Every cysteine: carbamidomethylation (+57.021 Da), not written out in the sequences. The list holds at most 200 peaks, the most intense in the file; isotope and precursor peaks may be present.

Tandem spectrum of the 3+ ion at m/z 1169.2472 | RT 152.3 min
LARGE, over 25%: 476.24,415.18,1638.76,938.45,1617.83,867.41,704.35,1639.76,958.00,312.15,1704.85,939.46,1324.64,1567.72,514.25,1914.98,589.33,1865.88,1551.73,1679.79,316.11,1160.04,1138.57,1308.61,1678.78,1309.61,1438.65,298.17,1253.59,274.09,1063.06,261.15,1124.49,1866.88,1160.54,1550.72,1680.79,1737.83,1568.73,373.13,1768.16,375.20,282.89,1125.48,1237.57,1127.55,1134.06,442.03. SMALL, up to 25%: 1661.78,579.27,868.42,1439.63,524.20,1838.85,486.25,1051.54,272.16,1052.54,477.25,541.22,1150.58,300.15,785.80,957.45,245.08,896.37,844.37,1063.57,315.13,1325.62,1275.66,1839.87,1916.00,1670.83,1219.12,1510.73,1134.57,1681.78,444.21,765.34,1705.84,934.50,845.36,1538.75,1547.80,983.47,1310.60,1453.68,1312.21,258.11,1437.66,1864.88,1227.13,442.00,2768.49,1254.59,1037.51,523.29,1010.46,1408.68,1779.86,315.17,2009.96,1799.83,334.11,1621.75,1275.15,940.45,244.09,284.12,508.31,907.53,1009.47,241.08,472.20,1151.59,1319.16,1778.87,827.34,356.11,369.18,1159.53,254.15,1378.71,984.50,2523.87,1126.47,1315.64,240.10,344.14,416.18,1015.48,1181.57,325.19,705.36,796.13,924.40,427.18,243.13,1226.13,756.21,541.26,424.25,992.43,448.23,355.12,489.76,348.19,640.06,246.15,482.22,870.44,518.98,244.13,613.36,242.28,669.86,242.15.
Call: VDEAVSNELGLGELAGLTVANEADSLAYDITNNK (secure, 99%)
Formula: C149H241N39O58 | Error: +2.6 ppm | Intensity explained: 38% | Backbone bonds with an ion: 22 of 33 | From protein: Striatin (strn, A0A671VTP7) | Residues: 434-467 | Order not shown by the fragments: V1-E3, S6-E8, G10-L11, G12-L17, N33-K34
Marked peaks: internal LAG = 242.15, y(2)-NH3+ = 244.13, internal GLT-H2O = 254.15, y(2)+ = 261.15, internal GLT = 272.16, internal EAV = 300.15, internal ANE = 315.13, internal DEA = 316.11, b(3)+ = 344.14, y(3)+ = 375.20, b(4)+ = 415.18, b(4)+ iso1 = 416.18, internal SNEL = 444.21, y(4)+ = 476.24, y(4)+ iso1 = 477.25, a(5)+ = 486.25, b(5)+ = 514.25, y(5)+ = 589.33, y(6)+ = 704.35, y(6)+ iso1 = 705.36, b(8)-NH3+ = 827.34, b(8)+ = 844.37, b(8)+ iso1 = 845.36, y(7)+ = 867.41, y(7)+ iso1 = 868.42, y(8)+ = 938.45, y(8)+ iso1 = 939.46, y(8)+ iso2 = 940.45, b(9)+ = 957.45, y(9)+ = 1051.54, y(9)+ iso1 = 1052.54, b(11)+ = 1127.55, y(10)+ = 1138.57, y(23)-NH3++ = 1181.57, y(11)+ = 1253.59, y(11)+ iso1 = 1254.59, y(12)+ = 1324.64, b(14)-H2O+ = 1408.68, y(13)+ = 1453.68, y(14)+ = 1567.72, y(14)+ iso1 = 1568.73, y(15)+ = 1638.76, y(15)+ iso1 = 1639.76, y(16)+ = 1737.83, y(17)+ = 1838.85, y(17)+ iso1 = 1839.87

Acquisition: Derived from Sparus aurata. The sample: material: skin mucus; treatment: hypoxia. Cleaved with trypsin. Acquired on Q Exactive.